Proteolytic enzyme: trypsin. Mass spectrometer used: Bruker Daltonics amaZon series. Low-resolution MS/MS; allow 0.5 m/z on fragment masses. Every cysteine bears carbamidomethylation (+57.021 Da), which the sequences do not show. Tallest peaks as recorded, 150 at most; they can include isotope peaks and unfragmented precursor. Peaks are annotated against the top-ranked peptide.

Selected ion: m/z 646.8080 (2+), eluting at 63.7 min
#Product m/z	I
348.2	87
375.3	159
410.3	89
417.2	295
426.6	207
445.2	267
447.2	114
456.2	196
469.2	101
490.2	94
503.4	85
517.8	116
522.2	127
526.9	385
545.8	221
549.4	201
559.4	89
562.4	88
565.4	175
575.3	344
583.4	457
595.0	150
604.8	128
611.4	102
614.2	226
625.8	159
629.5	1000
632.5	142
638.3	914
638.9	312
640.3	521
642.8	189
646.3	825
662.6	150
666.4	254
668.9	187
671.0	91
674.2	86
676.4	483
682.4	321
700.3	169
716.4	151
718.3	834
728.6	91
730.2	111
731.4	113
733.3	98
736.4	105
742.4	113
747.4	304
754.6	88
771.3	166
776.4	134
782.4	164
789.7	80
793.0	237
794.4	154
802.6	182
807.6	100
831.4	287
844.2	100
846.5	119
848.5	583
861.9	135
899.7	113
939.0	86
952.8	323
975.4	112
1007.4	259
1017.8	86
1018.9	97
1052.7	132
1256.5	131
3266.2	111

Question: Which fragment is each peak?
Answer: y4 at 447.2, y6 +AG at 575.3, y7 +T at 676.4, y8 +A at 747.4, y9 +T at 848.5, b4 at 445.2, b7 +TAT at 718.3, b10 +AGE at 975.4, y8-17 at 730.2, y9-17 at 831.4, b7-18 at 700.3, b8-18 at 771.3, a4 at 417.2, prec-18^2+ at 638.3

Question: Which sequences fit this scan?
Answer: [-17.0265]-QYAVTATAGENGK (99%)

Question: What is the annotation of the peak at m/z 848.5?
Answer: mz=848.5; ion=y9; description=the last 9 residues (TATAGENGK), charge 1+

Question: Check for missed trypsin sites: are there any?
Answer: The peptide contains none.